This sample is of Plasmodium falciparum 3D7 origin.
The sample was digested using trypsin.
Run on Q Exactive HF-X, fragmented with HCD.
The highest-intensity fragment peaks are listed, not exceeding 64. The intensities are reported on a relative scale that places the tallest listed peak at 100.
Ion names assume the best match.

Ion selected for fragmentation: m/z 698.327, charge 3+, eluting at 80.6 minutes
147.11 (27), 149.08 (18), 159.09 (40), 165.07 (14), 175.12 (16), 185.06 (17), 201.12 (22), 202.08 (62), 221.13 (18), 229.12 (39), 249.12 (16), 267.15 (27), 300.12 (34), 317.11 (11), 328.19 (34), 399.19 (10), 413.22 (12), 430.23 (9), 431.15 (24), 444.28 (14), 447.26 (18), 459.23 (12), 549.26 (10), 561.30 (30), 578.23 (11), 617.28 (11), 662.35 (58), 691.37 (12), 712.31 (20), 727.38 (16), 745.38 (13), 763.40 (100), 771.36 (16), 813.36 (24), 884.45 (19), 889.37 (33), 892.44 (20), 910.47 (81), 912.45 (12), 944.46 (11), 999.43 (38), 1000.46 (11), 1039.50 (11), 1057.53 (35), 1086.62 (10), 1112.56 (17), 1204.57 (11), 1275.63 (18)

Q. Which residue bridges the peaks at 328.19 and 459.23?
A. Between the peaks lies a gap of 131.04, matching methionine (M), for which the residue mass is 131.04.

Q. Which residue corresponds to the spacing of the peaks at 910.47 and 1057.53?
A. Gap of 147.06 observed, consistent with residue mass 147.07 for phenylalanine (F).

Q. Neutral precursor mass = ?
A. Result 2091.959 Da; calc: (m/z − 1.00728) × 3.

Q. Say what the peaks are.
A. y1 = 147.11; y4 = 447.26; y5 = 561.30; y6 = 662.35; y7 = 763.40; y8 = 910.47; y9 = 1057.53; b2 = 229.12; b3 = 328.19; b4 = 459.23; b8 = 889.37; y4-NH3 = 430.23; y7-H2O = 745.38; y8-H2O = 892.44; a2 = 201.12; int. NS = 202.08; int. FT-CO = 221.13; int. FT = 249.12; int. SND = 317.11; int. NSND = 431.15

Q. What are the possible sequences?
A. IDVMNSNDFFFTTNSNVK
Conf.: 0.99

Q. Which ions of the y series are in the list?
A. y1, y4, y5, y6, y7, y8 and y9.

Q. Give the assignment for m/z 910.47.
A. Peak at m/z 910.47, assigned y8: the last 8 residues (FTTNSNVK), charge 1+.

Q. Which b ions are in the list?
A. b2, b3, b4 and b8.